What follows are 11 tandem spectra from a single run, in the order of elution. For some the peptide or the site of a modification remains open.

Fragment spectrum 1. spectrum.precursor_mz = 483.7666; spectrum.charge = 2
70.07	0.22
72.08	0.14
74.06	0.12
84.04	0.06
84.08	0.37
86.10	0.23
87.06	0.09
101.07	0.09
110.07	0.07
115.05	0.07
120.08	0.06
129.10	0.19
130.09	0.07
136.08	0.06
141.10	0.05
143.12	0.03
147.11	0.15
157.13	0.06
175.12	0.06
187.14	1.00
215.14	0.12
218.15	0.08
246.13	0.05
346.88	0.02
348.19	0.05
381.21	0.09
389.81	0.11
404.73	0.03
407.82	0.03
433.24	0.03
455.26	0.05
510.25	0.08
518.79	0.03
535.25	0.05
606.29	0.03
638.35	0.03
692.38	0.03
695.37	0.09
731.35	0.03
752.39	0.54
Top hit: TIK(+114.04)EYAK (very strong)
Molecular formula: C43H71N11O14
Monoisotopic mass: 965.5182 Da
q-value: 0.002
Protein: Glycogen phosphorylase, liver form (Pygl, Q9ET01)
Neutral mass: 965.519 Da
Labelled peaks:
70.07	0.22 unassigned
72.08	0.14 unassigned
74.06	0.12 a1
84.04	0.06 E-H2O immonium
84.08	0.37 K-NH3 immonium
86.10	0.23 L/I immonium
87.06	0.09 unassigned
101.07	0.09 unassigned
110.07	0.07 unassigned
115.05	0.07 unassigned
120.08	0.06 unassigned
129.10	0.19 y1-H2O
130.09	0.07 y1-NH3
136.08	0.06 Y immonium
141.10	0.05 unassigned
143.12	0.03 unassigned
147.11	0.15 y1
157.13	0.06 unassigned
175.12	0.06 unassigned
187.14	1.00 a2
215.14	0.12 b2
218.15	0.08 y2
246.13	0.05 unassigned
346.88	0.02 unassigned
348.19	0.05 unassigned
381.21	0.09 y3
389.81	0.11 unassigned
404.73	0.03 unassigned
407.82	0.03 unassigned
433.24	0.03 y6^2+
455.26	0.05 unassigned
510.25	0.08 y4
518.79	0.03 unassigned
535.25	0.05 int K(+114.04)EY
606.29	0.03 int K(+114.04)EYA
638.35	0.03 unassigned
692.38	0.03 unassigned
695.37	0.09 unassigned
731.35	0.03 unassigned
752.39	0.54 y5

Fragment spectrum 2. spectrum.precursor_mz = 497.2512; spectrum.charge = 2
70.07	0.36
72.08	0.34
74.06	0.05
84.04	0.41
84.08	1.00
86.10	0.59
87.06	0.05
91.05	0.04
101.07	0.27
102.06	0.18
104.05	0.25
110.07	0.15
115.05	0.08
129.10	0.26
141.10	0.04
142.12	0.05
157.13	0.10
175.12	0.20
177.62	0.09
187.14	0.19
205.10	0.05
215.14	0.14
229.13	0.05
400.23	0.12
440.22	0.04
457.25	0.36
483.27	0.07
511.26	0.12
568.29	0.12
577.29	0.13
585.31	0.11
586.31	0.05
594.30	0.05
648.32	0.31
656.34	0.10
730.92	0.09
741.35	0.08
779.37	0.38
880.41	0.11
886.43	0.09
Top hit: LTMAK(+114.04)C(+57.02)R (strong)
Molecular formula: C39H72N14O12S2
Monoisotopic mass: 992.4896 Da
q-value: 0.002
Protein: DISP complex protein LRCH3 (Lrch3, Q8BVU0)
Neutral mass: 992.488 Da
Labelled peaks:
70.07	0.36 unassigned
72.08	0.34 unassigned
74.06	0.05 T immonium
84.04	0.41 unassigned
84.08	1.00 unassigned
86.10	0.59 L/I immonium
87.06	0.05 unassigned
91.05	0.04 unassigned
101.07	0.27 unassigned
102.06	0.18 unassigned
104.05	0.25 M immonium
110.07	0.15 unassigned
115.05	0.08 unassigned
129.10	0.26 unassigned
141.10	0.04 unassigned
142.12	0.05 unassigned
157.13	0.10 unassigned
175.12	0.20 y1
177.62	0.09 unassigned
187.14	0.19 a2
205.10	0.05 unassigned
215.14	0.14 b2
229.13	0.05 unassigned
400.23	0.12 unassigned
440.22	0.04 unassigned
457.25	0.36 unassigned
483.27	0.07 unassigned
511.26	0.12 unassigned
568.29	0.12 unassigned
577.29	0.13 y3
585.31	0.11 unassigned
586.31	0.05 unassigned
594.30	0.05 unassigned
648.32	0.31 y4
656.34	0.10 unassigned
730.92	0.09 unassigned
741.35	0.08 unassigned
779.37	0.38 y5
880.41	0.11 y6
886.43	0.09 unassigned

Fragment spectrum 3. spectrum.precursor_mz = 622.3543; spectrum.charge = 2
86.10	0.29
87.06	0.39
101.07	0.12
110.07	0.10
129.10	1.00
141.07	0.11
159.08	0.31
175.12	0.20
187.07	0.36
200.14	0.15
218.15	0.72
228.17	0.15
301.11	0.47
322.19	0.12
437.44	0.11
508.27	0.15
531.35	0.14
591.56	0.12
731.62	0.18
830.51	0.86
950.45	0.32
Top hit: GENLGK(+114.04)TIVKA (strong)
Molecular formula: C53H94N16O18
Monoisotopic mass: 1242.6932 Da
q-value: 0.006
Protein: Prostaglandin reductase 1 (Ptgr1, Q91YR9)
Neutral mass: 1242.694 Da
Labelled peaks:
86.10	0.29 L/I immonium
87.06	0.39 N immonium
101.07	0.12 unassigned
110.07	0.10 unassigned
129.10	1.00 unassigned
141.07	0.11 unassigned
159.08	0.31 a2
175.12	0.20 unassigned
187.07	0.36 b2
200.14	0.15 y2-H2O
218.15	0.72 y2
228.17	0.15 int VK
301.11	0.47 b3
322.19	0.12 unassigned
437.44	0.11 unassigned
508.27	0.15 unassigned
531.35	0.14 y5
591.56	0.12 unassigned
731.62	0.18 unassigned
830.51	0.86 y7
950.45	0.32 unassigned

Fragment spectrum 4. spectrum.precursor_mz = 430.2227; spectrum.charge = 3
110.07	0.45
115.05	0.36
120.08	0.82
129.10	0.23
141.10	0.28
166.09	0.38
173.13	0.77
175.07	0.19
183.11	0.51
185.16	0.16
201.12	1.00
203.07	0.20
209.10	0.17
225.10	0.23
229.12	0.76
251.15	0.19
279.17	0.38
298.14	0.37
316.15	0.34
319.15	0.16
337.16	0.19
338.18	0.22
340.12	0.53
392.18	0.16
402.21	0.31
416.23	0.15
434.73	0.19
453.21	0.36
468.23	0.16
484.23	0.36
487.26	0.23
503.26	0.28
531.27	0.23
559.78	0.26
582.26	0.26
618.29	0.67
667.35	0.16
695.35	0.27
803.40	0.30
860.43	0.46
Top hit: no peptide assigned
Neutral mass: 1287.646 Da

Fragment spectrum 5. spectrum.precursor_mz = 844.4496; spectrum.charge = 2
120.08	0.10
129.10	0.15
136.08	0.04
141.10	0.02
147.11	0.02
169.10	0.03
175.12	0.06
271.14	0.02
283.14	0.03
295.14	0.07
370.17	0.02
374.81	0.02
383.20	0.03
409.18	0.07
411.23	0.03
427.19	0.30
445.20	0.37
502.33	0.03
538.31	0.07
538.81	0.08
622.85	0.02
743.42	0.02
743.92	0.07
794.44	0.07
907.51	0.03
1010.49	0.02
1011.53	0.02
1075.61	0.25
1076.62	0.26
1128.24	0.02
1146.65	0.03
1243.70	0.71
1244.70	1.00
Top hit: DSK(+114.04)PAPAIYETLIR (strong)
Molecular formula: C75H122N20O24
Monoisotopic mass: 1686.8941 Da
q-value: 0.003
Protein: 2'-5'-oligoadenylate synthase-like protein 2 (Oasl2, Q9Z2F2)
Neutral mass: 1686.885 Da
Labelled peaks:
120.08	0.10 unassigned
129.10	0.15 unassigned
136.08	0.04 Y immonium
141.10	0.02 int PA-CO
147.11	0.02 unassigned
169.10	0.03 int PA
175.12	0.06 y1
271.14	0.02 unassigned
283.14	0.03 unassigned
295.14	0.07 unassigned
370.17	0.02 unassigned
374.81	0.02 unassigned
383.20	0.03 unassigned
409.18	0.07 unassigned
411.23	0.03 int K(+114.04)PA
427.19	0.30 b3-H2O
445.20	0.37 b3
502.33	0.03 y4
538.31	0.07 y9^2+
538.81	0.08 y9^2+ isotope
622.85	0.02 unassigned
743.42	0.02 y12^2+
743.92	0.07 unassigned
794.44	0.07 y6
907.51	0.03 y7
1010.49	0.02 unassigned
1011.53	0.02 unassigned
1075.61	0.25 y9
1076.62	0.26 y9 isotope
1128.24	0.02 unassigned
1146.65	0.03 y10
1243.70	0.71 y11
1244.70	1.00 y11 isotope

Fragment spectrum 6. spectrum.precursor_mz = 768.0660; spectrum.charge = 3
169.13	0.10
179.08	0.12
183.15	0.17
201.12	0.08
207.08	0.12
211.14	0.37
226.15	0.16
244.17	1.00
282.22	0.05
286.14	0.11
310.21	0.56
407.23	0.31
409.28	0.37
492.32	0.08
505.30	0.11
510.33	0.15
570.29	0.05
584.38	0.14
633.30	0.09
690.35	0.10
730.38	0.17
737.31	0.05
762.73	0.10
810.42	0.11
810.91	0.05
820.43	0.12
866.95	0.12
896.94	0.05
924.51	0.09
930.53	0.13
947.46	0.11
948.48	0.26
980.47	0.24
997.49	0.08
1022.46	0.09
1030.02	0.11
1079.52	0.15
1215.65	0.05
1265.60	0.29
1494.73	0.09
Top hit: no peptide assigned
Neutral mass: 2301.176 Da

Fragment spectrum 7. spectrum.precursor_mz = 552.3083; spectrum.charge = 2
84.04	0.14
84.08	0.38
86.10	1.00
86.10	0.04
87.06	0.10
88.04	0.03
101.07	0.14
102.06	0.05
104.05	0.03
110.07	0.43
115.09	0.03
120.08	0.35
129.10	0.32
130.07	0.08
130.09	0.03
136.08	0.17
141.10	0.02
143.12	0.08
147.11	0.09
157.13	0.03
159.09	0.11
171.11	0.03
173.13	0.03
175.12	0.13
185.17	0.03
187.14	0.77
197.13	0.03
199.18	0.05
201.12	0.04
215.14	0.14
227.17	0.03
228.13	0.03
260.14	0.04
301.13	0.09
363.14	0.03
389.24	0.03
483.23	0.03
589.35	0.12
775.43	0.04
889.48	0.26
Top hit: TINWSLLEK (strong)
Molecular formula: C51H82N12O15
Monoisotopic mass: 1102.6023 Da
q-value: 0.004
Protein: Protein kinase C delta type (Prkcd, P28867)
Neutral mass: 1102.602 Da
Labelled peaks:
84.04	0.14 E-H2O immonium
84.08	0.38 K-NH3 immonium
86.10	1.00 L/I immonium
86.10	0.04 unassigned
87.06	0.10 N immonium
88.04	0.03 unassigned
101.07	0.14 unassigned
102.06	0.05 E immonium
104.05	0.03 unassigned
110.07	0.43 unassigned
115.09	0.03 unassigned
120.08	0.35 unassigned
129.10	0.32 y1-H2O
130.07	0.08 unassigned
130.09	0.03 y1-NH3
136.08	0.17 unassigned
141.10	0.02 unassigned
143.12	0.08 unassigned
147.11	0.09 y1
157.13	0.03 unassigned
159.09	0.11 W immonium
171.11	0.03 unassigned
173.13	0.03 int SL-CO
175.12	0.13 unassigned
185.17	0.03 unassigned
187.14	0.77 a2
197.13	0.03 b2-H2O
199.18	0.05 int LL-CO
201.12	0.04 int SL
215.14	0.14 b2
227.17	0.03 int LL
228.13	0.03 int IN
260.14	0.04 unassigned
301.13	0.09 int NW
363.14	0.03 unassigned
389.24	0.03 y3
483.23	0.03 unassigned
589.35	0.12 y5
775.43	0.04 y6
889.48	0.26 y7

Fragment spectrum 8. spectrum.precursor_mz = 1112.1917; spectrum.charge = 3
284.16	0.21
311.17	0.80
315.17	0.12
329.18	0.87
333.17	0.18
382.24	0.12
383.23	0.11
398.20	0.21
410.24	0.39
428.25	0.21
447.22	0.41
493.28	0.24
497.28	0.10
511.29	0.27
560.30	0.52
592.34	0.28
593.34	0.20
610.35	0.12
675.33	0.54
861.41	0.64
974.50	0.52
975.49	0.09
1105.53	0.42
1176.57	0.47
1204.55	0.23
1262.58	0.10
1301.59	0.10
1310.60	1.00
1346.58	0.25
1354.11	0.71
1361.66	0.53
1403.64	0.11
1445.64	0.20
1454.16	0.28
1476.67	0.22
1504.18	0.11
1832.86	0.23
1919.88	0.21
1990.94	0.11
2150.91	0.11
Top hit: no reliable match
Neutral mass: 3333.553 Da

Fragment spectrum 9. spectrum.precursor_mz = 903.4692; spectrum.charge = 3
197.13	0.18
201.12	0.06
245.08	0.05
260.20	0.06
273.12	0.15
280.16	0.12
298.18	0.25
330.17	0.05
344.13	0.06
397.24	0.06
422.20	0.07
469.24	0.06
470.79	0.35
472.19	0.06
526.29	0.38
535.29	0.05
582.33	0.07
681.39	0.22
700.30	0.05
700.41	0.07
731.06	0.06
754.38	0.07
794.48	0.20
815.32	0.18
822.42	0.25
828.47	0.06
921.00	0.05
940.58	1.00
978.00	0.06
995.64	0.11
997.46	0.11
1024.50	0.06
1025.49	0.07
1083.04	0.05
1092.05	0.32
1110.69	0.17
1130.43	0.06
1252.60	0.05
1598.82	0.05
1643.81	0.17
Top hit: unknown
Neutral mass: 2707.386 Da

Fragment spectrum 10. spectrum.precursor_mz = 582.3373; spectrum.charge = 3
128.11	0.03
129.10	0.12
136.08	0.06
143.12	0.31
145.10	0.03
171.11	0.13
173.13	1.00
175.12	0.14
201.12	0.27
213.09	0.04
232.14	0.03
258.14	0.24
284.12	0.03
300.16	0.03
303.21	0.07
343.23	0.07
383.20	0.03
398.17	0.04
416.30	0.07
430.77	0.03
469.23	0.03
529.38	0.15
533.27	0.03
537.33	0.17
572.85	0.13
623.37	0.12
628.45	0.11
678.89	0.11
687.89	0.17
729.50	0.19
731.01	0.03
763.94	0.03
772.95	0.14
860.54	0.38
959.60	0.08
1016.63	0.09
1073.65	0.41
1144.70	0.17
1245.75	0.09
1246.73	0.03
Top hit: none found
Neutral mass: 1743.990 Da

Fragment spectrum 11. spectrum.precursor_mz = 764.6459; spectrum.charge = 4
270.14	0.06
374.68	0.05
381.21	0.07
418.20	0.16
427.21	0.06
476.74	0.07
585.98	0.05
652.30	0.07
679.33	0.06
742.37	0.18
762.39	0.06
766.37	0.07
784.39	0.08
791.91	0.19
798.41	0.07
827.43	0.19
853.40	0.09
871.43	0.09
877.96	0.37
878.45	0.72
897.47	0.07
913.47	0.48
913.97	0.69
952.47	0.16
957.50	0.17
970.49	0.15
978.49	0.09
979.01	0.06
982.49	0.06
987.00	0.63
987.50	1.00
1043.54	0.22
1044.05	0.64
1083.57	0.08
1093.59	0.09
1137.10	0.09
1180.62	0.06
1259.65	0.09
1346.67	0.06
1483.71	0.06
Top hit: no peptide assigned
Neutral mass: 3054.554 Da

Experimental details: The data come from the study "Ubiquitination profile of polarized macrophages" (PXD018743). Sample: Mus musculus. Experimental condition: material: macrophages; treatment: lipopolysaccharide; extract: K-ε-GG ubiquitin remnant peptide enrichment. The protein sample was treated with trypsin for digestion. Acquired on Q Exactive with HCD.